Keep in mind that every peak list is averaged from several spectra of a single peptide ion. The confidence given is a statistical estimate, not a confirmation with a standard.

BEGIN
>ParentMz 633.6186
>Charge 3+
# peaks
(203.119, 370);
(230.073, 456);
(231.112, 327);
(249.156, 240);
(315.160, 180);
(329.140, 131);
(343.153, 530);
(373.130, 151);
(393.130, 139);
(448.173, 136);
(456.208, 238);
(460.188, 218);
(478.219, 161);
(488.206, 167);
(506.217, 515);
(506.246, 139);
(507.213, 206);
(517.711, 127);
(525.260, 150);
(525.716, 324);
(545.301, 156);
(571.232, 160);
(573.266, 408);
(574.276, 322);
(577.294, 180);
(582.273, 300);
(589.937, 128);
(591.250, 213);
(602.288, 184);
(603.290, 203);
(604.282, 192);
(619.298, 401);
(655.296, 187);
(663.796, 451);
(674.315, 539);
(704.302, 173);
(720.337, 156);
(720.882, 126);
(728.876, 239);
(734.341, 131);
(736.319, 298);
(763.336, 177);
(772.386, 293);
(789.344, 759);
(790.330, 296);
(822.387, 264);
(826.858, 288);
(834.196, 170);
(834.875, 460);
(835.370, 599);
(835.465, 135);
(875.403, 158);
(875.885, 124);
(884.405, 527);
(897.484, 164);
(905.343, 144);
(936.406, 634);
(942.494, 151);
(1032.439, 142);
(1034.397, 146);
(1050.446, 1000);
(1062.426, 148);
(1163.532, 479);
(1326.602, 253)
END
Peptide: MVN(deam)NIYLNM(ox)DAFHGDK
Conf.: 55%
Alternative assignments: MVNN(deam)IYLNM(ox)DAFHGDK, 45%
Same sequence; the site is what is uncertain.
What each peak is, assuming the first: y9+ 1050.446 | y7+ 789.344 | y8+ 936.406 | y14++ iso1 835.370 | y6+ 674.315 | y15++ 884.405 | y10+ 1163.532 | y14++ 834.875 | internal-N(deam)N 230.073 | y11++ 663.796 | b5+ 573.266 | a2+ 203.119 | b2+ 231.112 | y9++ 525.716 | y10++ 582.273 | b6+ 736.319 | y11+ 1326.602 | y4+ 456.208 | b4+ 460.188 | y5+ 603.290 | y11-NH3++ 655.296 | y15-H2O++ 875.403 | y12++ 720.337 | y9-H2O+ 1032.439 | y6-NH3++ 329.140 | y15+++ 589.937 | y15-NH3++ 875.885

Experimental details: In terms of species, the sample is from Zea mays. Fragmentation = CID.